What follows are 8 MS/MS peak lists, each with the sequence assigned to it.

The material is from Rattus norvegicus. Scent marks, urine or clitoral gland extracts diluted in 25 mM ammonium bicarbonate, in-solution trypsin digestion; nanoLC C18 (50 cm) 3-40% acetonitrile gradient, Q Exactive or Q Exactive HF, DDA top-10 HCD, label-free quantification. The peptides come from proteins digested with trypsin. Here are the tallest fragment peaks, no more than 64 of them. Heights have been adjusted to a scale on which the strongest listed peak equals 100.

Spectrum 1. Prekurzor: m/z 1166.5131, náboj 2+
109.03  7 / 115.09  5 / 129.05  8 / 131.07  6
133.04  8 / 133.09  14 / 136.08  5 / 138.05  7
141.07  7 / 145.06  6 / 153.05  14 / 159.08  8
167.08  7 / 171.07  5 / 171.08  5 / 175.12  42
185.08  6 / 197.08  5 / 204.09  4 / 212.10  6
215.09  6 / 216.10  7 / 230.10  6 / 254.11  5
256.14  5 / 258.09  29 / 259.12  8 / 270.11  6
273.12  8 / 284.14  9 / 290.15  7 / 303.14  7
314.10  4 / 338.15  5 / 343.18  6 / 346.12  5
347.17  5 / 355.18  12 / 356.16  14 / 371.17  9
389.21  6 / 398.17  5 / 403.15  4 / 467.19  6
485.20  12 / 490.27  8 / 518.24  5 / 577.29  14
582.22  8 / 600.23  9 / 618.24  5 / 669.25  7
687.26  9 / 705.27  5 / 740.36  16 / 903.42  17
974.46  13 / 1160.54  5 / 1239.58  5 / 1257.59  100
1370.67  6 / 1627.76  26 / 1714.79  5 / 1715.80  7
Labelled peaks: y1 +R at 175.12, y2 +D at 290.15, y3 +V at 389.21, y4 +T at 490.27, y5 +S at 577.29, y6 +Y at 740.36, y7 +Y at 903.42, y8 +A at 974.46, y9 +W at 1160.54, y10 +P at 1257.59, y11 +I at 1370.67, y13 +PC[Carbamidomethyl] at 1627.76, y14 +S at 1714.79, b2 +SG at 145.06, b3 +A at 216.10, b4 +G at 273.12, b7 +TED at 618.24, b8 +S at 705.27, y10-H2O at 1239.58, b5-H2O at 356.16, b6-H2O at 485.20, b7-H2O at 600.23, b8-H2O at 687.26, internal-GT-H2O at 141.07, internal-GT at 159.08, internal-PC[Carbamidomethyl]-CO at 230.10, internal-PW-CO at 256.14, internal-PC[Carbamidomethyl] at 258.09, internal-PW at 284.14, internal-TED at 346.12, internal-PWA at 355.18, internal-PC[Carbamidomethyl]I at 371.17, internal-AYY at 398.17, internal-GTED at 403.15, internal-PWAY at 518.24, imm(C(cam)) at 133.04, imm(Y) at 136.08, y14 isotope at 1715.80
First choice: SGAGTEDSPC[Carbamidomethyl]IPWAYYSTVDR - near certain, 99%
Taxon: Rattus norvegicus

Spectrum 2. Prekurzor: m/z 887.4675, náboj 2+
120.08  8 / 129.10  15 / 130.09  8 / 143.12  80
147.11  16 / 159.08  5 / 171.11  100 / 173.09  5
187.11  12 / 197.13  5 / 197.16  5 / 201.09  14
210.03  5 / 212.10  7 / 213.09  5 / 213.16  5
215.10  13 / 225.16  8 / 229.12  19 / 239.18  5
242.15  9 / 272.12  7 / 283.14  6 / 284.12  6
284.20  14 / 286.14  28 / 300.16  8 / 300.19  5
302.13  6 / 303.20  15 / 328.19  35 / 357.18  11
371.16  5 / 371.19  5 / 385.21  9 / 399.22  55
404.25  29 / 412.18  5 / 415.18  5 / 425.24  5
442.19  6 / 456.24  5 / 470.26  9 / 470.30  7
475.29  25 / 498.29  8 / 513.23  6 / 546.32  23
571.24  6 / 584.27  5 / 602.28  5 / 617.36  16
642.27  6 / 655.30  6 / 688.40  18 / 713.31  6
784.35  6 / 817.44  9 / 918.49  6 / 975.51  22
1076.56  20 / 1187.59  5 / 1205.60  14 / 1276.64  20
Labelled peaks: y1 +K at 147.11, y3 +GV at 303.20, y4 +T at 404.25, y5 +A at 475.29, y6 +A at 546.32, y7 +A at 617.36, y8 +A at 688.40, y9 +E at 817.44, y10 +T at 918.49, y11 +G at 975.51, y12 +T at 1076.56, y13 +E at 1205.60, y14 +A at 1276.64, b2 +AV at 171.11, b3 +L at 284.20, b4 +D at 399.22, b5 +V at 498.29, y1-H2O at 129.10, y1-NH3 at 130.09, y13-H2O at 1187.59, a2 at 143.12, a5 at 470.30, internal-TG at 159.08, internal-AT at 173.09, internal-DV-CO at 187.11, internal-AE at 201.09, internal-VL at 213.16, internal-DV at 215.10, internal-LD at 229.12, internal-EAA at 272.12, internal-AET-H2O at 284.12, internal-DVA at 286.14, internal-VAE at 300.16, internal-AET at 302.13, internal-VLD at 328.19, internal-DVAE at 415.18
First choice: AVLDVAETGTEAAAATGVK - near certain, 99%

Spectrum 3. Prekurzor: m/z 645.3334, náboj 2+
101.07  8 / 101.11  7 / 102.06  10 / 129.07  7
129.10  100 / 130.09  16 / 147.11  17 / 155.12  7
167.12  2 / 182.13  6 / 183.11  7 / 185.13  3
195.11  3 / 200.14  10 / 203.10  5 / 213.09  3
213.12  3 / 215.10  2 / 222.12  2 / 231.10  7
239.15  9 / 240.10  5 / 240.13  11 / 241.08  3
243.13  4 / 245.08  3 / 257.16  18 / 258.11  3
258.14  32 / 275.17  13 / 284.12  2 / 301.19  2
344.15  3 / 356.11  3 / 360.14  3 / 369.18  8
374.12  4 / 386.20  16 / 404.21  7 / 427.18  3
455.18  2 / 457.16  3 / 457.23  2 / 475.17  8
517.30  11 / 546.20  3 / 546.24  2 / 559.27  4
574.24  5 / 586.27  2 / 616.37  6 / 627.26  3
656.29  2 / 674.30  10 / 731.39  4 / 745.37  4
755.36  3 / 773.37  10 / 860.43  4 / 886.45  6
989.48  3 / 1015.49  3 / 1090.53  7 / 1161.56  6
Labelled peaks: y1 +K at 147.11, y2 +Q at 275.17, y3 +E at 404.21, y4 +L at 517.30, y5 +V at 616.37, y6 +D at 731.39, y7 +E at 860.43, y8 +E at 989.48, y9 +T at 1090.53, y10 +A at 1161.56, b2 +KA at 200.14, b3 +T at 301.19, b5 +EE at 559.27, b6 +D at 674.30, b7 +V at 773.37, b8 +L at 886.45, b9 +E at 1015.49, y1-H2O at 129.10, y1-NH3 at 130.09, y2-H2O at 257.16, y2-NH3 at 258.14, y3-H2O at 386.20, b2-H2O at 182.13, b2-NH3 at 183.11, b6-H2O at 656.29, b7-H2O at 755.36, a1 at 101.11, a7 at 745.37, internal-TE-CO at 203.10, internal-TE-H2O at 213.09, internal-DV at 215.10, internal-TE at 231.10, internal-EQ-H2O at 240.10, internal-LE at 243.13, internal-ED at 245.08, internal-EQ at 258.11, internal-EDV at 344.15, internal-EED-H2O at 356.11, internal-TEE at 360.14, internal-EED at 374.12, internal-EDVL at 457.23, internal-TEED at 475.17, imm(Q) at 101.07, imm(E) at 102.06
First choice: KATEEDVLEQK - near certain, 99%

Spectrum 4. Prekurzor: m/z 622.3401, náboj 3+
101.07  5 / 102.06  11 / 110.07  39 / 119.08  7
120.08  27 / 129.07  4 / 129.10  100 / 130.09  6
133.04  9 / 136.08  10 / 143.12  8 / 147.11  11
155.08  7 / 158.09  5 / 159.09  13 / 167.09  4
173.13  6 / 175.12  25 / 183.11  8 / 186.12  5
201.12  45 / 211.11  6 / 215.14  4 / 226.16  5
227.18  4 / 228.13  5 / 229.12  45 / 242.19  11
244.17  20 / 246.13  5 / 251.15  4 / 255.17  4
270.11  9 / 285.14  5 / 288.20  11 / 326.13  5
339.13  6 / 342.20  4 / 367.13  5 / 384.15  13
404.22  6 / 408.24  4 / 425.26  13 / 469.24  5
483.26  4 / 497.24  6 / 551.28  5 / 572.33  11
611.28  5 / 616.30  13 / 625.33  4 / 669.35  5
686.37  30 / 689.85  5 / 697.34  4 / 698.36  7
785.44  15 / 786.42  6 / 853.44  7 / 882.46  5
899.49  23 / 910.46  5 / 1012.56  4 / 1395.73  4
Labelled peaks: y1 +R at 175.12, y2 +L at 288.20, y3 +H at 425.26, y4 +F at 572.33, y5 +N at 686.37, y6 +V at 785.44, y7 +N at 899.49, y8 +L at 1012.56, y12++ at 698.36, b2 +VE at 229.12, b3 +L at 342.20, b8 at 853.44, y1-NH3 at 158.09, y3-NH3 at 408.24, y5-NH3 at 669.35, y7-NH3 at 882.46, y12-NH3++ at 689.85, b2-H2O at 211.11, a2 at 201.12, internal-PG at 155.08, internal-KP at 226.16, internal-NL at 228.13, internal-LK at 242.19, internal-HL at 251.15, internal-PGD at 270.11, internal-FH at 285.14, internal-PGDN at 384.15, internal-PGDNL at 497.24, internal-PGDNLN at 611.28, imm(E) at 102.06, imm(H) at 110.07, imm(F) at 120.08
First choice: VELKPGDNLNVNFHLR - near certain, 99%
Taxon: Rattus norvegicus

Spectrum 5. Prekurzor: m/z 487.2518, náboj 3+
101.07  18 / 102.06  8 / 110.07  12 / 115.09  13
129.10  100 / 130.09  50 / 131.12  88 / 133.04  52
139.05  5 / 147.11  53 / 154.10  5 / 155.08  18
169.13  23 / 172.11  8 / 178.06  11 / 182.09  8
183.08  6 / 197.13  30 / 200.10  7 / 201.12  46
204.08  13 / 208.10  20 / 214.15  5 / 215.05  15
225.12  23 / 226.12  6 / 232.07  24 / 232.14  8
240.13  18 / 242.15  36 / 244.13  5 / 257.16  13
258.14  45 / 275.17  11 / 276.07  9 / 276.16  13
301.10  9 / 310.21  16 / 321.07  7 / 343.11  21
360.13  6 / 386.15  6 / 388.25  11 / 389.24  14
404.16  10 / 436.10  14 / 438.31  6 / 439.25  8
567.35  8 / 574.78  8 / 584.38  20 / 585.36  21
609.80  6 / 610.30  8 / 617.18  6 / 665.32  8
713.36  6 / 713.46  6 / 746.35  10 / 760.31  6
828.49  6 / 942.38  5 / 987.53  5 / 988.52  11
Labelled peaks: y1 +K at 147.11, y2 +Q at 275.17, y3 +L at 388.25, y5 +PV at 584.38, y8 +C[Carbamidomethyl]DK at 987.53, y10++ +AC[Carbamidomethyl] at 609.80, b2 +LQ at 242.15, y1-H2O at 129.10, y1-NH3 at 130.09, y2-H2O at 257.16, y2-NH3 at 258.14, y5-NH3 at 567.35, y11-NH3++ at 665.32, b2-NH3 at 225.12, a2 at 214.15, internal-PVL at 310.21, internal-QAC[Carbamidomethyl] at 360.13, internal-C[Carbamidomethyl]DK at 404.16, internal-C[Carbamidomethyl]C[Carbamidomethyl]D at 436.10, internal-KPVL at 438.31, imm(Q) at 101.07, imm(C(cam)) at 133.04
First choice: LQAC[Carbamidomethyl]C[Carbamidomethyl]DKPVLQK - near certain, 99%
Taxon: Rattus norvegicus

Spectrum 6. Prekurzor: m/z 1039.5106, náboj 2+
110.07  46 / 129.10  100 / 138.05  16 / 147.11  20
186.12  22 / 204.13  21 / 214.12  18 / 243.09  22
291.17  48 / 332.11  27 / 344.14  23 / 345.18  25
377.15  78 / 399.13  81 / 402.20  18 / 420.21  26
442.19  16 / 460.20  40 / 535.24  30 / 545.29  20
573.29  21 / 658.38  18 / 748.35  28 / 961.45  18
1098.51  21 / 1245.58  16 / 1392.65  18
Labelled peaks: y1 +K at 147.11, y2 +G at 204.13, y3 +S at 291.17, y4 +E at 420.21, y5 +D at 535.24, y7 +NV at 748.35, y9 +NV at 961.45, y10 +H at 1098.51, y11 +F at 1245.58, y12 +F at 1392.65, b3 +KTD at 345.18, b4 +D at 460.20, b5 +I at 573.29, y1-H2O at 129.10, y2-H2O at 186.12, y4-H2O at 402.20, b4-H2O at 442.19, a5 at 545.29, internal-NV at 214.12, internal-TDD at 332.11, internal-DDI at 344.14, imm(H) at 110.07
First choice: KTDDIIFFHNVNVDESGK - near certain, 99%
Taxon: Rattus norvegicus

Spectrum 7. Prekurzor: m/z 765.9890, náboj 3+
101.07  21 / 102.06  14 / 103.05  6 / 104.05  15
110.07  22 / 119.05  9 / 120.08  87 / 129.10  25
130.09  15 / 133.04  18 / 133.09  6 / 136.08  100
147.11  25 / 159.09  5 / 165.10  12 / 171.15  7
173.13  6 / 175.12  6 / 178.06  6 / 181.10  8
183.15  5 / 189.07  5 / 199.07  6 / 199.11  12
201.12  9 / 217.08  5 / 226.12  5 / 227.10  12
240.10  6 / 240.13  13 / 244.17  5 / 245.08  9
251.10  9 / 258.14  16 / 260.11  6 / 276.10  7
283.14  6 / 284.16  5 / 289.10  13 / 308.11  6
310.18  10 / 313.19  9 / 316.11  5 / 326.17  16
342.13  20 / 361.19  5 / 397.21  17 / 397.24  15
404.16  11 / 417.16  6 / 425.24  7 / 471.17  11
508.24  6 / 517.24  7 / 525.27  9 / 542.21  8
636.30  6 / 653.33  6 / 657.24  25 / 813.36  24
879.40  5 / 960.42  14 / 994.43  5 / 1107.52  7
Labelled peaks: y1 +K at 147.11, y2 +Y at 310.18, y3 +S at 397.21, y3++ at 199.11, y4 +Q at 525.27, y5 +Q at 653.33, y6 +C[Carbamidomethyl] at 813.36, y7 +F at 960.42, b2 +IS at 201.12, b3 +G at 258.14, b5 +MQ at 517.24, y1-H2O at 129.10, y1-NH3 at 130.09, y4-NH3 at 508.24, y5-NH3 at 636.30, b3-H2O at 240.13, a2 at 173.13, internal-GM at 189.07, internal-ED-CO at 217.08, internal-QP at 226.12, internal-PE at 227.10, internal-ED at 245.08, internal-SY at 251.10, internal-MQ at 260.11, internal-SGM at 276.10, internal-C[Carbamidomethyl]Q at 289.10, internal-FC[Carbamidomethyl] at 308.11, internal-DEA at 316.11, internal-PED at 342.13, internal-SGMQ at 404.16, internal-C[Carbamidomethyl]QQ at 417.16, internal-YFC[Carbamidomethyl] at 471.17, internal-PEDEA at 542.21, internal-PEDEAD at 657.24, imm(Q) at 101.07, imm(E) at 102.06, imm(M) at 104.05, imm(F) at 120.08, imm(C(cam)) at 133.04, imm(Y) at 136.08
First choice: ISGMQPEDEADYFC[Carbamidomethyl]QQSYK - near certain, 99%
Taxon: Rattus norvegicus

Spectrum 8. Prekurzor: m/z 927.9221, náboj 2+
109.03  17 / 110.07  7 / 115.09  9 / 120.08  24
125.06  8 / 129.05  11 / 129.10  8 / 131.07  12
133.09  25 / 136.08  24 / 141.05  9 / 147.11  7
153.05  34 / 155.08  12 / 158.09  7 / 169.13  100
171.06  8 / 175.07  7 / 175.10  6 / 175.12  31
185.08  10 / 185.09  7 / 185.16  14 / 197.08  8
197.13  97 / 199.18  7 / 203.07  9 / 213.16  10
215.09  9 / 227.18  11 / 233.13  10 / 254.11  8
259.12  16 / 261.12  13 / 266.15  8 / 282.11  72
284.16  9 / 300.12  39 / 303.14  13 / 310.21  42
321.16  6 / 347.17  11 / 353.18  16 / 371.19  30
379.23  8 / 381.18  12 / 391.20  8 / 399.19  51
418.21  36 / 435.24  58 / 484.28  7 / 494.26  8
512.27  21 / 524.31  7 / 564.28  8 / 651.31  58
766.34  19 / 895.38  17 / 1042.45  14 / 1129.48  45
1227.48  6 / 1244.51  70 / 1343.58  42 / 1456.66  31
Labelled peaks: y1 +R at 175.12, y3 +PY at 435.24, y4 +E at 564.28, y5 +S at 651.31, y6 +D at 766.34, y7 +E at 895.38, y8 +F at 1042.45, y9 +S at 1129.48, y10 +D at 1244.51, y11 +V at 1343.58, y12 +L at 1456.66, b2 +DS at 203.07, b3 +P at 300.12, b4 +V at 399.19, b5 +L at 512.27, y1-NH3 at 158.09, y2-NH3 at 321.16, y3-NH3 at 418.21, y10-NH3 at 1227.48, b3-H2O at 282.11, b4-H2O at 381.18, b5-H2O at 494.26, a2 at 175.07, a4 at 371.19, a5 at 484.28, internal-PV-CO at 169.13, internal-SP at 185.09, internal-VL-CO at 185.16, internal-PV at 197.13, internal-VL at 213.16, internal-PY-CO at 233.13, internal-PY at 261.12, internal-SPV-H2O at 266.15, internal-SPV at 284.16, internal-PVL at 310.21, internal-PVLVD at 524.31, imm(F) at 120.08, imm(Y) at 136.08
First choice: DSPVLVDSFEDSEPYR - near certain, 99%
Taxon: Rattus norvegicus